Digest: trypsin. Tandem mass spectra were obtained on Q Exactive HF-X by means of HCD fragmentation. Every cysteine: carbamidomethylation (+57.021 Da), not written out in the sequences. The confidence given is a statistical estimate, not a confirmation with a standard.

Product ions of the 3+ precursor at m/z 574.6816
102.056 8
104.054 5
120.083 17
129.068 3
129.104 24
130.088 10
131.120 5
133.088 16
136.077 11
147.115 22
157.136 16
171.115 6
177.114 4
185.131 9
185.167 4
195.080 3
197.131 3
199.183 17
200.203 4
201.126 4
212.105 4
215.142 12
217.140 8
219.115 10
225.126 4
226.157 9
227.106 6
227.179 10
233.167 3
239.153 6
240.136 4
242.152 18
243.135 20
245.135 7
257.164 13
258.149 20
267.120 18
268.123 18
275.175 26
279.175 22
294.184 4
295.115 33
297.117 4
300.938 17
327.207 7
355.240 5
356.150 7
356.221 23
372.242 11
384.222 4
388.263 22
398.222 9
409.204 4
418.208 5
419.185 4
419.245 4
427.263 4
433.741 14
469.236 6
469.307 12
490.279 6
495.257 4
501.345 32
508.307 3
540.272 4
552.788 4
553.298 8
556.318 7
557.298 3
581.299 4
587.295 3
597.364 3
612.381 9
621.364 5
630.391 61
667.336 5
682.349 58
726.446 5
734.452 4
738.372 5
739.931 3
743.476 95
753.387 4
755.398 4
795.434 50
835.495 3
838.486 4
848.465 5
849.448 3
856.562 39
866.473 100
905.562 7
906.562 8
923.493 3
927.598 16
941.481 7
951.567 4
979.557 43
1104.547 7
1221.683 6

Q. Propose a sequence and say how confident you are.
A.
1. KPTPEELAILELIQK [0.99]

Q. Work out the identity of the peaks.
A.
E immonium	102.056
y1-H2O+	129.104
y1-NH3+	130.088
y1+	147.115
int(LA-CO)	157.136
int(LA)	185.131
int(IL-CO)	199.183
int(EL-CO)	215.142
int(EL-H2O)	225.126
b2+	226.157
int(PE)	227.106
int(IL)	227.179
int(IQ)	242.152
int(EL)	243.135
y2-H2O+	257.164
y2-NH3+	258.149
y2+	275.175
b3+	327.207
int(LIQ)	355.240
int(PEE)	356.150
int(ILE)	356.221
y6++	372.242
y3+	388.263
b7++	398.222
int(ELAI)	427.263
b8++	433.741
int(PEEL)	469.236
int(ILEL)	469.307
b9++	490.279
y4+	501.345
int(PEELA)	540.272
y5-H2O+	612.381
y5+	630.391
int(PTPEEL)	667.336
b6+	682.349
y6-NH3+	726.446
y13-H2O++	739.931
y6+	743.476
b7+	795.434
b8-H2O+	848.465
b8-NH3+	849.448
y7+	856.562
b8+	866.473
y8+	927.598
a9+	951.567
b9+	979.557
b11+	1221.683

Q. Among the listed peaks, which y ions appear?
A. y1, y2, y3, y4, y5, y6, y7 and y8.

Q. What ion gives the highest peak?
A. m/z 866.473 is labelled b8+, which refers to the first 8 residues (KPTPEELA), charge 1+.

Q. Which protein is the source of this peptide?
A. Mga helix-turn-helix domain-containing protein (CKN69_00655, A0A7Z8G5R8, Carnobacterium divergens), residues 247 to 261.

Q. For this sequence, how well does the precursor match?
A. A theoretical m/z of 574.6731 puts the error at +14.8 ppm.